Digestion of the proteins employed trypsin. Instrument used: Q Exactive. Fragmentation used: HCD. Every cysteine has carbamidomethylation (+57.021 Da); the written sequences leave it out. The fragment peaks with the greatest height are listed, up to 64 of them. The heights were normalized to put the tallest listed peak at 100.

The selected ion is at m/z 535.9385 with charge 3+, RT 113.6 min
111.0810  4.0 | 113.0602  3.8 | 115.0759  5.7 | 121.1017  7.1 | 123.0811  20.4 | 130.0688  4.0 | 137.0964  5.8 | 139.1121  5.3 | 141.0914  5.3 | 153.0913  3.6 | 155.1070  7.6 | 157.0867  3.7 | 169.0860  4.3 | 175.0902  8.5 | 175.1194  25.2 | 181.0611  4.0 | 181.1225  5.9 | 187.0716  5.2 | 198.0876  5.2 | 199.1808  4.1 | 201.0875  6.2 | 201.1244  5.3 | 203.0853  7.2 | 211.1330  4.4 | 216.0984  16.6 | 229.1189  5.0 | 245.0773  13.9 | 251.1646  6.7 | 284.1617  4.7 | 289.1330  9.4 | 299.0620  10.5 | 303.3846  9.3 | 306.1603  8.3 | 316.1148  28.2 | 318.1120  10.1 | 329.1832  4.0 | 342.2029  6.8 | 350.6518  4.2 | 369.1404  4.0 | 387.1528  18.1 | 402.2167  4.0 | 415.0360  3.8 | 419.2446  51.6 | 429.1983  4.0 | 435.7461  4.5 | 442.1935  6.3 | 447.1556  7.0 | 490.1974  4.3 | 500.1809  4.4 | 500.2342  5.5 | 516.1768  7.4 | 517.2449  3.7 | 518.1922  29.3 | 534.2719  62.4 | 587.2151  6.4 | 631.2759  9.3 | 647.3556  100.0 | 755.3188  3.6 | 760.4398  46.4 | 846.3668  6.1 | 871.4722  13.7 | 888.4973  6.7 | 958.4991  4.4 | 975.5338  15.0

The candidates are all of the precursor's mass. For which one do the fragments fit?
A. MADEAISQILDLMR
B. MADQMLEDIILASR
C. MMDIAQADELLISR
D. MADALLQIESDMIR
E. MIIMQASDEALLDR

A
b and y ions matched: 14 for A, 3 for B, 1 for C, 5 for D and 1 for E.

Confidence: confident, 99%
Identified fragments:
175.0902  a2
175.1194  y1
187.0716  internal-AD
198.0876  internal-SQ-18
201.0875  internal-EA
201.1244  internal-IS
203.0853  b2
216.0984  internal-SQ
229.1189  internal-LD
245.0773  internal-DE
289.1330  y2-17
306.1603  y2
316.1148  internal-ADE
318.1120  b3
329.1832  internal-ISQ
342.2029  internal-ILD
387.1528  internal-ADEA
402.2167  y3-17
419.2446  y3
429.1983  internal-DEAI
435.7461  y7-18(2+)
447.1556  b4
490.1974  a5
500.1809  b5-18
517.2449  y4-17
518.1922  b5
534.2719  y4
631.2759  b6
647.3556  y5
760.4398  y6
846.3668  b8
871.4722  y7-17
888.4973  y7
958.4991  y8-17
975.5338  y8